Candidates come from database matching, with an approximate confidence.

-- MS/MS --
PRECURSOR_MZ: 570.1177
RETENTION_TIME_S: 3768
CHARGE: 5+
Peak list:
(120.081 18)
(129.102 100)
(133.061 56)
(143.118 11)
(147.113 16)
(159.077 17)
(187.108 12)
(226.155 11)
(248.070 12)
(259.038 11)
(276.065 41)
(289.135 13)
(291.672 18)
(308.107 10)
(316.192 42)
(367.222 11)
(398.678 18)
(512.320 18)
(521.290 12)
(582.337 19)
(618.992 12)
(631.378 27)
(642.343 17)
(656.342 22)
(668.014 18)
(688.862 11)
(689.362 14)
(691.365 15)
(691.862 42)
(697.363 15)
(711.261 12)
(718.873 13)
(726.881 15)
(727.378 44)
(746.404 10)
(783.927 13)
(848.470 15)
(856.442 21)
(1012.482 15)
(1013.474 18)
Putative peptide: DVKEGIVDPKTGHVIVASGVVDPKTGKT
Reliability: tentative
Measured neutral mass: 2845.552 Da
Fragment annotation: y6++ = 316.192, y6 = 631.378, b8 = 856.442, b6 = 642.343, b13++ iso1 = 689.362, a2 = 187.108, b13++ = 688.862, y7 = 746.404

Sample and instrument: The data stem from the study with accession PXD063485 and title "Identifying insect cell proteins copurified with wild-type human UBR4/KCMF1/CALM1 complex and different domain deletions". organism=Trichoplusia ni. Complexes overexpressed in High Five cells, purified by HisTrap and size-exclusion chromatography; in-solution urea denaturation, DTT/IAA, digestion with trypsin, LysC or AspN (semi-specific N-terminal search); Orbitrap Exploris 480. The sample: strain: High Five cells; material: purified recombinant human UBR4/KCMF1/CALM1 complex with copurified insect proteins; extract: HisTrap affinity and size-exclusion purification. The peptides come from proteins digested with Asp-N. Instrument used: Orbitrap Exploris 480. Fragmentation used: HCD.